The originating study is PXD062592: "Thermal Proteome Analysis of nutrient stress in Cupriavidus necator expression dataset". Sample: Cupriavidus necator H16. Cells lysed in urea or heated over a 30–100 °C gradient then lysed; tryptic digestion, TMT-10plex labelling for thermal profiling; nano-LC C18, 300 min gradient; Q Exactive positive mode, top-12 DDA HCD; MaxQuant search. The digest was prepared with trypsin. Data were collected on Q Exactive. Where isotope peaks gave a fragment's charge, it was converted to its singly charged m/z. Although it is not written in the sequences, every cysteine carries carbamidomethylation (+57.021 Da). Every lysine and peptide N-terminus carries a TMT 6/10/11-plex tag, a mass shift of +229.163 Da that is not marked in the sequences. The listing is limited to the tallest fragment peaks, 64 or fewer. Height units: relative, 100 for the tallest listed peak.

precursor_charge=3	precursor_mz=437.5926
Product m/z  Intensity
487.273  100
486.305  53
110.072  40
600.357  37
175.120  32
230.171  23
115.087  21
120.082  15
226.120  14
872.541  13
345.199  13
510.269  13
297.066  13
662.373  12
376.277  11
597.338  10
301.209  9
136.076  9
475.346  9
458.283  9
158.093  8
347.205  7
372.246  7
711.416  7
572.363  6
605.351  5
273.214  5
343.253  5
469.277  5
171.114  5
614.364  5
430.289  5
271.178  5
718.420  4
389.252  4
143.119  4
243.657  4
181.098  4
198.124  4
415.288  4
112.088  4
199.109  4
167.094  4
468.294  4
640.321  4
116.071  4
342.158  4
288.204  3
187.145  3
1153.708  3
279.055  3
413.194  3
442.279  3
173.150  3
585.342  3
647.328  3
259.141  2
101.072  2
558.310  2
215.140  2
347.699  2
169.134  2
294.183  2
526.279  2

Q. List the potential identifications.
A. AADLPQPTLR - very high, 99%

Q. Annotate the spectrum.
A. 101.072: Imm-Q | 112.088: Imm-R-NH3 | 158.093: y1-NH3 | 171.114: internal-PT-CO | 175.120: y1 | 181.098: internal-PT-H2O | 187.145: internal-TL-CO | 198.124: internal-PQ-CO | 199.109: internal-PT | 215.140: internal-TL | 226.120: internal-PQ | 230.171: cleaved tag | 243.657: y4++ | 271.178: y2-NH3 | 273.214: a1 | 288.204: y2 | 301.209: b1 | 347.205: y6-H2O++ | 347.699: y6-NH3++ | 372.246: b2 | 389.252: y3 | 468.294: y4-H2O | 469.277: y4-NH3 | 486.305: y4 | 487.273: b3 | 572.363: a4 | 597.338: y5-NH3 | 600.357: b4 | 614.364: y5 | 711.416: y6

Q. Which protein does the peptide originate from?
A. Ribosomal RNA small subunit methyltransferase H (rsmH, Q0K6L6), residues 282 to 291.